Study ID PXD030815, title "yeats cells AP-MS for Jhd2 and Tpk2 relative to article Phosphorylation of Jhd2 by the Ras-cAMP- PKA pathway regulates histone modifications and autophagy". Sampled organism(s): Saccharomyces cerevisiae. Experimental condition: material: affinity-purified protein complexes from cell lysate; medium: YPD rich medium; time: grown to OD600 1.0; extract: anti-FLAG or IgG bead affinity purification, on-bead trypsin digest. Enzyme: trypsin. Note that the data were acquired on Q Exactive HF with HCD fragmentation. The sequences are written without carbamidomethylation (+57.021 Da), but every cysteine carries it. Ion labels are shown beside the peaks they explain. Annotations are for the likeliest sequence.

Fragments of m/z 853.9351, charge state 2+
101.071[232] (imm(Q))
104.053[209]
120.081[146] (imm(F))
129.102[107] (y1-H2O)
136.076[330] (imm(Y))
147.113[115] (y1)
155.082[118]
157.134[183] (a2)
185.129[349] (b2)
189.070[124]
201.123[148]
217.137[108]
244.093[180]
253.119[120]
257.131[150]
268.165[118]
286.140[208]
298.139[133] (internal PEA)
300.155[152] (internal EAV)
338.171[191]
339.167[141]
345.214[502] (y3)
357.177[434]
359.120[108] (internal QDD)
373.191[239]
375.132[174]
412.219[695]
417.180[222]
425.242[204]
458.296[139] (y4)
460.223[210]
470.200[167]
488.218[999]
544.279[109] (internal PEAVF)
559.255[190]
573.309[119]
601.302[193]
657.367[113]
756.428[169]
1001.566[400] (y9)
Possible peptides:
#1 IAQDDYPEAVFLPTK (prob. 90%)
Mods: none | Calculated monoisotopic mass: 1705.8563 Da | Precursor error: -0.4 ppm | Matched intensity: 34% | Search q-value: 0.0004 | Source protein: Multifunctional protein URA2 (URA2, P07259) | Protein positions: 1687-1701 | Neutral mass: 1705.856 Da | Residues the ladder does not order: I1-A2, Q3-Y6, P7-F11, P13-T14